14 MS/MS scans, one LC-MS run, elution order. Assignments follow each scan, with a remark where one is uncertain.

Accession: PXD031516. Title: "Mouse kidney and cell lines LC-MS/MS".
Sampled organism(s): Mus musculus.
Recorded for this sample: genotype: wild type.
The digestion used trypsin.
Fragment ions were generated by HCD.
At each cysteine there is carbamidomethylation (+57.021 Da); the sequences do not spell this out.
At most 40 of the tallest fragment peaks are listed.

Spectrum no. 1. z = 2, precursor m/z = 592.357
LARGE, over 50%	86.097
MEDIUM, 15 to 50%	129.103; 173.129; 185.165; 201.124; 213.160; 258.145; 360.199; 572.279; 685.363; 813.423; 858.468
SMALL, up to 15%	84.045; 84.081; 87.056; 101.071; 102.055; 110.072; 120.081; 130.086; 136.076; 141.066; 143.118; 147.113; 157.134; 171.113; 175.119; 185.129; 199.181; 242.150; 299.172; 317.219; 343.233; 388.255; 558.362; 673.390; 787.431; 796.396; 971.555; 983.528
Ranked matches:
1) VLIANN(deam)GIAAVK | confident
Fragment annotation:
* 86.097 = immonium L/I
* 185.165 = a2
* 213.160 = b2
* 129.103 = y1-H2O
* 858.468 = y9
* 143.118 = internal-GI-CO
* 787.431 = y8
* 147.113 = y1
* 84.081 = immonium K-NH3
* 299.172 = internal-IAN
* 171.113 = internal-GI
* 971.555 = y10
* 673.390 = y7
* 242.150 = internal-GIA
* 558.362 = y6
* 388.255 = y4
* 185.129 = internal-IA
* 157.134 = internal-IA-CO
* 130.086 = y1-NH3
* 87.056 = immonium N
* 317.219 = y3

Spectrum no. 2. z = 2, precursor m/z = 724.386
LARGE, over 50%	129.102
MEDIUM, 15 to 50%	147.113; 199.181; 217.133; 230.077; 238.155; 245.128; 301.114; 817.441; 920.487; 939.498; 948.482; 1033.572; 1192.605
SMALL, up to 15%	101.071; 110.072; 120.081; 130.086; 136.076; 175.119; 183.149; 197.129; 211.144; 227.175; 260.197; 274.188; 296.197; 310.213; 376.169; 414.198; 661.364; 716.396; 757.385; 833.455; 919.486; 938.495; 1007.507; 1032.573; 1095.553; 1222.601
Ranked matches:
1) (fo)-VKPFMTGAAEQIK | probable
Fragment annotation:
* 129.102 = y1-H2O
* 238.155 = b2-H2O
* 1192.605 = y11
* 948.482 = y9
* 817.441 = y8
* 147.113 = y1
* 716.396 = y7
* 120.081 = immonium F
* 101.071 = immonium Q
* 1095.553 = y10
* 130.086 = y1-NH3
* 260.197 = y2
* 376.169 = internal-PFM

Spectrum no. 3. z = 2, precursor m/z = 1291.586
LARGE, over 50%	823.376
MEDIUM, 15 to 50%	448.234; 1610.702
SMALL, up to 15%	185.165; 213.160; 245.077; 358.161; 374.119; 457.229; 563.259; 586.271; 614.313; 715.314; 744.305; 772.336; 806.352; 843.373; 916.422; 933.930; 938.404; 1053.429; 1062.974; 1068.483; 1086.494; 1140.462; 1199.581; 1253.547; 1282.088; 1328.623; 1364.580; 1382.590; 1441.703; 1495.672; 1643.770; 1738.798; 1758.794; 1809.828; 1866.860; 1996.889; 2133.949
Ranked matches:
1) VLEDEEGAKDIELSDDPYDCIR via the M+1 peak | confident
Fragment annotation:
* 823.376 = y6
* 448.234 = y3
* 1610.702 = y13
* 938.404 = y7
* 1758.794 = b16
* 1140.462 = y9
* 1382.590 = y11
* 1253.547 = y10
* 1086.494 = b10
* 1495.672 = y12
* 1738.798 = y14
* 1866.860 = y16
* 1199.581 = b11
* 1328.623 = b12
* 1643.770 = b15
* 843.373 = b8
* 213.160 = b2
* 1053.429 = y8
* 374.119 = internal-EDE
* 185.165 = a2
* 563.259 = y4
* 806.352 = y6-NH3
* 1068.483 = b10-H2O
* 1282.088 = p-H2O²⁺
* 1809.828 = y15
* 1062.974 = y18²⁺
* 358.161 = internal-LED
* 245.077 = internal-ED
* 457.229 = b4
* 1441.703 = b13
* 715.314 = b6
* 933.930 = y16²⁺
* 1364.580 = y11-H2O
* 2133.949 = b19
* 772.336 = b7
* 586.271 = b5

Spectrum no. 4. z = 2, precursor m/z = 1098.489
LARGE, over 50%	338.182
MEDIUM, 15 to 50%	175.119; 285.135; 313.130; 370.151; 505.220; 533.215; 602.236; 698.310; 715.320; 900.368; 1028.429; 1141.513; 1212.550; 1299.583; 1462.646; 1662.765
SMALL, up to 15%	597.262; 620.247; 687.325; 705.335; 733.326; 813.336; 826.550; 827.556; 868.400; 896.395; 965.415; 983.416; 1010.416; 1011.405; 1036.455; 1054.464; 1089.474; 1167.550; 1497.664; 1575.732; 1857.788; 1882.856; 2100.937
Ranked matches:
1) M(ox)YGKSLYHDITGDTSGDYR via the M+1 peak | likely
Fragment annotation:
* 338.182 = y2
* 698.310 = y6
* 175.119 = y1
* 1857.788 = b17
* 813.336 = y7
* 1089.474 = p-NH3²⁺
* 597.262 = y5
* 1497.664 = b13

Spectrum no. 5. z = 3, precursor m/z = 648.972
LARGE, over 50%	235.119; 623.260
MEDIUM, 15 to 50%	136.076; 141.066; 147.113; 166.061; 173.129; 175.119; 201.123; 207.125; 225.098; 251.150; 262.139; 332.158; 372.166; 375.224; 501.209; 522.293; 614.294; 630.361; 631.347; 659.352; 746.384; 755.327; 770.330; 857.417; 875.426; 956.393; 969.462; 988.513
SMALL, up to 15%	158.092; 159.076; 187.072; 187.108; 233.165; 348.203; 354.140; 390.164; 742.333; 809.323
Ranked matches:
1) ADPHLCDFLESHFLDK via the M+1 peak | confident
Fragment annotation:
* 623.260 = internal-PHLCD
* 875.426 = y7
* 746.384 = y6
* 522.293 = y4
* 147.113 = y1
* 770.330 = internal-PHLCDF
* 262.139 = y2
* 372.166 = internal-SHF
* 659.352 = y5
* 956.393 = b8
* 375.224 = y3
* 857.417 = y7-H2O
* 988.513 = y8
* 501.209 = internal-ESHF
* 348.203 = internal-PHL
* 187.072 = b2
* 354.140 = internal-ESH
* 809.323 = b7
* 159.076 = a2

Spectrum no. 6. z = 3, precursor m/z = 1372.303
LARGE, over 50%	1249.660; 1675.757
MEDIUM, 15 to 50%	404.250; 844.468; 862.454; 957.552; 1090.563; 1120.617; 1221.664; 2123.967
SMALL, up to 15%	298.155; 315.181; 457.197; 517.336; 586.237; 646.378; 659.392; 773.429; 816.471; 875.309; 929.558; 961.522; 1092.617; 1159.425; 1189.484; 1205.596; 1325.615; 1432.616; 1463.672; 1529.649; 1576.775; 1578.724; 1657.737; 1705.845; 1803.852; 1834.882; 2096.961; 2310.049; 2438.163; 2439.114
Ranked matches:
1) RFEIINAIYEPTEEECEWKPDEEDEVSEELKEK via the M+2 peak | confident
Fragment annotation:
* 1249.660 = b10
* 1675.757 = y14
* 957.552 = b8
* 1120.617 = b9
* 844.468 = b7
* 2123.967 = b17
* 862.454 = y7
* 1090.563 = y9
* 1221.664 = a10
* 404.250 = y3
* 1463.672 = y12
* 929.558 = a8
* 659.392 = b5
* 517.336 = y4
* 1834.882 = b15
* 773.429 = b6
* 1705.845 = b14
* 2310.049 = b18
* 1803.852 = y15
* 586.237 = internal-PTEEE
* 1657.737 = y14-H2O
* 315.181 = y5-NH3²⁺
* 961.522 = y8
* 646.378 = y5
* 816.471 = a7
* 1432.616 = y23²⁺
* 1205.596 = y10
* 1092.617 = a9
* 2438.163 = b19
* 457.197 = internal-EPTE
* 1325.615 = b21²⁺

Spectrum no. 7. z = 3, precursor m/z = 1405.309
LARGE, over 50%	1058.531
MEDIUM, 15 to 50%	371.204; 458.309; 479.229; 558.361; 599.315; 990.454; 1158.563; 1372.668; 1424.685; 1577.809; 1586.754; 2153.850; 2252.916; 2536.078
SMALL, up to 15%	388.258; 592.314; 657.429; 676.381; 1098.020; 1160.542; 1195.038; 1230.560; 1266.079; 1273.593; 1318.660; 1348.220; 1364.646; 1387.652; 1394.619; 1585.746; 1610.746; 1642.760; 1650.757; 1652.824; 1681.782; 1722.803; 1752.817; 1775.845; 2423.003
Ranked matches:
1) RVDIDEFDENKFVDEHEEAAAAAGEPGPDPCEVDGLLR via the M+2 peak | probable
Fragment annotation:
* 1058.531 = y9
* 1424.685 = y13
* 458.309 = y4
* 990.454 = b8
* 599.315 = b5
* 371.204 = b3
* 1394.619 = b25²⁺
* 1722.803 = b14
* 1230.560 = b21²⁺
* 1610.746 = y15
* 1752.817 = y17
* 1266.079 = b22²⁺
* 1195.038 = b20²⁺
* 1681.782 = y16

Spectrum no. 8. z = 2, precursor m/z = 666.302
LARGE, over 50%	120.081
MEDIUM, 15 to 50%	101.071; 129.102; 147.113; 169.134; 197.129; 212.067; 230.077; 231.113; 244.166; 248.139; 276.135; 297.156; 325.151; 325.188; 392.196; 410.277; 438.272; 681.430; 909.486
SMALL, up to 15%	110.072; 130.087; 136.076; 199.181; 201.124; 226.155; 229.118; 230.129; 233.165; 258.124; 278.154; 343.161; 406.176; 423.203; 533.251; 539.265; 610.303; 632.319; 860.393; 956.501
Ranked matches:
1) (fo)-NSLESYAFNMK | probable
Fragment annotation:
* 120.081 = immonium F
* 129.102 = y1-H2O
* 147.113 = y1
* 230.077 = b2
* 212.067 = b2-H2O
* 392.196 = y3
* 325.151 = b3-H2O
* 136.076 = immonium Y
* 860.393 = y7
* 539.265 = y4
* 343.161 = b3
* 610.303 = y5
* 278.154 = y2
* 130.087 = y1-NH3

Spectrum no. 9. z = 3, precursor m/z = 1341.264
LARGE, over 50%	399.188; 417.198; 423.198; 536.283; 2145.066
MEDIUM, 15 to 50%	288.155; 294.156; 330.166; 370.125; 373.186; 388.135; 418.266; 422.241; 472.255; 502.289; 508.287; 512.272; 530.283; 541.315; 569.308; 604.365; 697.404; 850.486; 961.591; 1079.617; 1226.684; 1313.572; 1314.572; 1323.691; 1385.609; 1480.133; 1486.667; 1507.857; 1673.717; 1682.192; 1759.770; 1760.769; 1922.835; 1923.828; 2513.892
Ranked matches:
1) SISEIKPPNLFPLAPQEITHCHDEDDDEEEEEEE via the M+1 peak | possible
Fragment annotation:
* 399.188 = b4-H2O
* 417.198 = b4
* 569.308 = internal-PPNLF
* 1682.192 = y28²⁺
* 1226.684 = b11
* 330.166 = internal-ISE
* 512.272 = b5-H2O
* 530.283 = b5
* 422.241 = internal-PPNL
* 502.289 = a5
* 388.135 = y3-H2O
* 472.255 = internal-PNLF
* 2513.892 = y20
* 1079.617 = b10
* 1507.857 = b14
* 288.155 = b3

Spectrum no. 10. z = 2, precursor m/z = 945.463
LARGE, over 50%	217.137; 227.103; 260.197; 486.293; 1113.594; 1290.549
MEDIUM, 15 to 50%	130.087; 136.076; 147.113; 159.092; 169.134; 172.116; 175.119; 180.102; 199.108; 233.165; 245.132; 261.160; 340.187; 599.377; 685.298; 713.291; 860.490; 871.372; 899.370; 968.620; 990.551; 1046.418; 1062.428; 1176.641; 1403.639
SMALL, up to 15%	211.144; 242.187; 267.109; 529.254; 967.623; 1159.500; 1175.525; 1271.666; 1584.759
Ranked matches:
1) MISDEHWYLDLPELK via the M+1 peak | confident
Fragment annotation:
* 486.293 = y4
* 217.137 = a2
* 260.197 = y2
* 227.103 = internal-PE
* 1290.549 = b10
* 147.113 = y1
* 599.377 = y5
* 340.187 = internal-LPE
* 713.291 = b6
* 899.370 = b7
* 130.087 = y1-NH3
* 990.551 = y8
* 245.132 = b2
* 136.076 = immonium Y
* 1176.641 = y9
* 685.298 = a6
* 1403.639 = b11
* 159.092 = immonium W
* 1062.428 = b8
* 199.108 = internal-PE-CO
* 871.372 = a7
* 1175.525 = b9
* 267.109 = internal-EH
* 242.187 = y2-H2O
* 211.144 = internal-LP

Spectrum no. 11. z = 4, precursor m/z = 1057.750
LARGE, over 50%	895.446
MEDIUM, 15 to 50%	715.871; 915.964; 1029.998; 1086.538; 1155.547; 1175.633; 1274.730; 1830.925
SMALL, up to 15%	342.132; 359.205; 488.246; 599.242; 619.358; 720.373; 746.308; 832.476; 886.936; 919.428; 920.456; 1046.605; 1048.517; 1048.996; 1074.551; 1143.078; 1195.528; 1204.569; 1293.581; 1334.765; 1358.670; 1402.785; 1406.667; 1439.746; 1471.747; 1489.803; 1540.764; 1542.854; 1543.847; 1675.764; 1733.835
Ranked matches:
1) SN(-nh3)TGGQAFPQCVFDHWQILPGDPFDNSSRPSQVVAETR | unlikely
2) SNTGGQ(-nh3)AFPQCVFDHWQILPGDPFDNSSRPSQVVAETR | unlikely
3) SNTGGQAFPQCVFDHWQ(-nh3)ILPGDPFDNSSRPSQVVAETR | unlikely
The site of the modification is ambiguous.
Fragment annotation for the leading candidate:
* 895.446 = y16²⁺
* 1029.998 = y19²⁺
* 715.871 = y13²⁺
* 1086.538 = y20²⁺
* 886.936 = y16-NH3²⁺
* 1143.078 = y21²⁺
* 746.308 = b8
* 599.242 = b7

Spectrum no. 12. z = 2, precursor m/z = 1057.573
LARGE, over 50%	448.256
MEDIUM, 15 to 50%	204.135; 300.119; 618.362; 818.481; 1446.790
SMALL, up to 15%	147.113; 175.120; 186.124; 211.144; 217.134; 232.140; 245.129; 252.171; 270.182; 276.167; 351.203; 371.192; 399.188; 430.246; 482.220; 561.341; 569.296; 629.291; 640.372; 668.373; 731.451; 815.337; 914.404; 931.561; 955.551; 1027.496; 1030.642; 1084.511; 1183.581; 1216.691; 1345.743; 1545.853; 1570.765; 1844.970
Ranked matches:
1) (fo)-KLPSDVTEGEVISLGLPFGK | probable
Fragment annotation:
* 448.256 = y4
* 204.135 = y2
* 618.362 = y6
* 818.481 = y8
* 300.119 = internal-PSD
* 1446.790 = y14
* 252.171 = b2-H2O
* 1216.691 = y12
* 217.134 = internal-PF-CO
* 931.561 = y9
* 399.188 = internal-PSDV
* 1183.581 = b11
* 351.203 = y3
* 569.296 = b5
* 245.129 = internal-PF
* 147.113 = y1
* 1345.743 = y13
* 270.182 = b2
* 430.246 = y4-H2O
* 1030.642 = y10
* 731.451 = y7
* 640.372 = a6
* 211.144 = internal-LP
* 561.341 = y5
* 1545.853 = y15
* 1844.970 = y18
* 1084.511 = b10
* 186.124 = y2-H2O
* 668.373 = b6

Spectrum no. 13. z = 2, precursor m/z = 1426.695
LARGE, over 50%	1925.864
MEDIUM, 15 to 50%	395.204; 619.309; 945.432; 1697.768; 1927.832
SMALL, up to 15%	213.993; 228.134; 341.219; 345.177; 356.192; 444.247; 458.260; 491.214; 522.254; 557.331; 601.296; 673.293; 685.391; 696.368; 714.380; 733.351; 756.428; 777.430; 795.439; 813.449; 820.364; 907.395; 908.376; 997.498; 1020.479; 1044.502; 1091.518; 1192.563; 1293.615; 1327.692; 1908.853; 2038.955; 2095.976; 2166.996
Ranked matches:
1) VISTGVQAGIPMPCFTTALSFYDGYR via the M+1 peak | confident
Fragment annotation:
* 1925.864 = y16
* 395.204 = y3
* 1697.768 = y14
* 907.395 = y7
* 2095.976 = y18
* 813.449 = b9
* 1020.479 = y8
* 345.177 = internal-STGV
* 1908.853 = y16-NH3
* 356.192 = internal-GVQA
* 2166.996 = y19
* 673.293 = y5
* 228.134 = internal-VQ
* 795.439 = b9-H2O
* 1091.518 = y9
* 1293.615 = y11
* 820.364 = y6
* 458.260 = b5
* 1192.563 = y10
* 557.331 = b6
* 2038.955 = y17
* 685.391 = b7
* 756.428 = b8

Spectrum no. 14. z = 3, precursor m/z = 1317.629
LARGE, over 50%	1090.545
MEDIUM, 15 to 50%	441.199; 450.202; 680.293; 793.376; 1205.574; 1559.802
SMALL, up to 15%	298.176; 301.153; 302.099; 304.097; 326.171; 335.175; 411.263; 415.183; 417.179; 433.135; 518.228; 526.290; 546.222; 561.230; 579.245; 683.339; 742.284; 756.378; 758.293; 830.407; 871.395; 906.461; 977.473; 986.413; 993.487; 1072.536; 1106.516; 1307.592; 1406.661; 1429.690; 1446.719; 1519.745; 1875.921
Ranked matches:
1) LMGDEPDLDPDINKDFFESNVLQLDPSLLTEN(deam)GMK | probable
Fragment annotation:
* 1090.545 = y10
* 441.199 = internal-PDLD
* 450.202 = y4
* 1205.574 = y11
* 680.293 = y6
* 1559.802 = y14
* 793.376 = y7
* 335.175 = y3
* 1072.536 = y10-H2O
* 986.413 = b9
* 1429.690 = y13-NH3
* 579.245 = y5
* 546.222 = b5
* 1446.719 = y13
* 417.179 = b4
* 326.171 = internal-PDL
* 518.228 = a5
* 906.461 = y8
* 871.395 = b8
* 302.099 = internal-GDE
* 304.097 = internal-MGD
* 301.153 = internal-SNV
* 683.339 = internal-PDINKD
* 993.487 = y9
* 561.230 = y5-H2O
* 411.263 = internal-PSLL
* 298.176 = internal-PSL